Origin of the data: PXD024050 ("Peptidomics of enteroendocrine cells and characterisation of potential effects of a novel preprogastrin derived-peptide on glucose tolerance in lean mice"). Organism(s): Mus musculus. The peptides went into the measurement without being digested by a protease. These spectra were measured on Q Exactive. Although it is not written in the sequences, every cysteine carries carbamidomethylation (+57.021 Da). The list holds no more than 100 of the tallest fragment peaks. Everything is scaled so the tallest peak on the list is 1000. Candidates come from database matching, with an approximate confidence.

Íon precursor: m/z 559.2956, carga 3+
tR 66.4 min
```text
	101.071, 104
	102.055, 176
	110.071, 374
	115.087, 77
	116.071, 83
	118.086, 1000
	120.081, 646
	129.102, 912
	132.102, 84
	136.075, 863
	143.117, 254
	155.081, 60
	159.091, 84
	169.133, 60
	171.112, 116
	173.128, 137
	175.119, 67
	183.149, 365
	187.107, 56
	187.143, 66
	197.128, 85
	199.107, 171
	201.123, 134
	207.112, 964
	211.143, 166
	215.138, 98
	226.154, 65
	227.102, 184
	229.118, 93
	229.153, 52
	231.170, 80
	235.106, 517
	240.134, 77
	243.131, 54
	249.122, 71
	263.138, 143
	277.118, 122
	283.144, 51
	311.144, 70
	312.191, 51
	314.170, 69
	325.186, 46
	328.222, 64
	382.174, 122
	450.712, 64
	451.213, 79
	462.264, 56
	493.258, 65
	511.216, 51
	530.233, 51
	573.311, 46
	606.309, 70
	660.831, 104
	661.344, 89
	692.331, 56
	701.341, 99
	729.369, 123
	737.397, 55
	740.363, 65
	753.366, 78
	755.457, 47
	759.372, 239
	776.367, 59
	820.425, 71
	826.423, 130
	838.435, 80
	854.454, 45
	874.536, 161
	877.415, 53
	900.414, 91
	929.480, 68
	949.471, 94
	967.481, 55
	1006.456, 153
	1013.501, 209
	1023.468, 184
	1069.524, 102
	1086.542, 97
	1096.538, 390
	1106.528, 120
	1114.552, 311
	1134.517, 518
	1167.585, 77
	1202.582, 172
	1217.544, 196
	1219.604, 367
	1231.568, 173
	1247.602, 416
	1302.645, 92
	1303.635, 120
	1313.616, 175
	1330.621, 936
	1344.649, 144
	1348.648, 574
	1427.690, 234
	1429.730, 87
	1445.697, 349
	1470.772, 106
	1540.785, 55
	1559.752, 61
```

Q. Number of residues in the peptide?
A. Its length is 14 residues.

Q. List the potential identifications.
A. AYFEKTHEQLTPLV (confidence 99%)

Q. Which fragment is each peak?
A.
m/z 118.086: y1
m/z 231.170: y2
m/z 328.222: y3
m/z 235.106: b2
m/z 382.174: b3
m/z 511.216: b4
m/z 740.363: b6
m/z 877.415: b7
m/z 1006.456: b8
m/z 1134.517: b9
m/z 1247.602: b10
m/z 1348.648: b11
m/z 1445.697: b12
m/z 1427.690: b12-H2O
m/z 1540.785: b13-H2O
m/z 207.112: a2
m/z 1106.528: a9
m/z 1219.604: a10
m/z 838.435: precursor²⁺
m/z 171.112: internal TP-CO
m/z 183.149: internal PL-CO
m/z 187.143: internal LT-CO
m/z 197.128: internal LT-H2O
m/z 199.107: internal TP
m/z 211.143: internal PL
m/z 215.138: internal LT
m/z 249.122: internal FE-CO
m/z 277.118: internal FE
m/z 312.191: internal LTP
m/z 101.071: imm Q
m/z 102.055: imm E
m/z 110.071: imm H
m/z 120.081: imm F
m/z 136.075: imm Y

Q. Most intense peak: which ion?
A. What appears at m/z 118.086 is y1, namely the last residue (V), charge 1+.

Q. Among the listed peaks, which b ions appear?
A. b2, b3, b4, b6, b7, b8, b9, b10, b11 and b12.